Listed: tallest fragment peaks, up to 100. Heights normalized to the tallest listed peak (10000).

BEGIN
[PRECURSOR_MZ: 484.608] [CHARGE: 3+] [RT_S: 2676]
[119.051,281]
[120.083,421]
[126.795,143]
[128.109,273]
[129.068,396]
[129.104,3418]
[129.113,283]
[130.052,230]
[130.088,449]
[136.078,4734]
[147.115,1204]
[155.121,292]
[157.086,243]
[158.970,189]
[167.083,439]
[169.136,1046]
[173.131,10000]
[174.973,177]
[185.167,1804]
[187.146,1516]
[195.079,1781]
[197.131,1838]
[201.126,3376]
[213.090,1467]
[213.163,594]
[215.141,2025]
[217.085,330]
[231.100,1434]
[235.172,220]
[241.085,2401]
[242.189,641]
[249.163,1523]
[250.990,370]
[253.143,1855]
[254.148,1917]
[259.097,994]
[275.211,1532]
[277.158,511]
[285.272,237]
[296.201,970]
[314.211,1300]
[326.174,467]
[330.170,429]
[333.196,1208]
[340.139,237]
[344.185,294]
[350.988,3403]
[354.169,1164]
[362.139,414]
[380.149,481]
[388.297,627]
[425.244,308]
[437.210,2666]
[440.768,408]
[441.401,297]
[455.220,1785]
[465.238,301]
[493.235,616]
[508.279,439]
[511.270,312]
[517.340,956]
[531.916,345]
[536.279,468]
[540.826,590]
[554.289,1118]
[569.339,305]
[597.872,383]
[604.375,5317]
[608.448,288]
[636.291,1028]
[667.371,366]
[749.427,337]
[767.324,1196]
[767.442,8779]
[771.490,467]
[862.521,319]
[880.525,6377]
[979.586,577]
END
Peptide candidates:
* EELTVLYSELKK: almost certain
Chemical formula: C66H110N14O22
Calculated monoisotopic mass: 1450.7919 Da
Share of listed intensity explained: 73%
Bond coverage: 9 of 11
From protein: Fc receptor-like protein 3 (FCRL3, Q96P31)
Residues the ladder does not order: T4-V5
Matched peaks: {"y1": 147.115, "y2": 275.211, "y3": 388.297, "y4": 517.340, "y5": 604.375, "y6": 767.442, "y7": 880.525, "y7 2+": 440.768, "y9 2+": 540.826, "b2": 259.097, "y1-H2O": 129.104, "y1-NH3": 130.088, "y6-H2O": 749.427, "y7-H2O": 862.521, "b2-H2O": 241.085, "b3-H2O": 354.169, "b4-H2O": 455.220, "b5-H2O": 554.289, "b6-H2O": 667.371, "a2": 231.100, "a3": 344.185, "TV-CO internal": 173.131, "VL-CO internal": 185.167, "LT-CO internal": 187.146, "LT-H2O internal": 197.131, "TV internal": 201.126, "VL internal": 213.163, "LT internal": 215.141, "SE internal": 217.085, "LK internal": 242.189, "LY-CO internal": 249.163, "LY internal": 277.158, "LTV-H2O internal": 296.201, "LTV internal": 314.211, "SEL internal": 330.170, "YSE-H2O internal": 362.139, "YSE internal": 380.149, "LYSE internal": 493.235, "Imm-Y": 136.078}

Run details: The sample comes from Homo sapiens. Fragmentation used: HCD.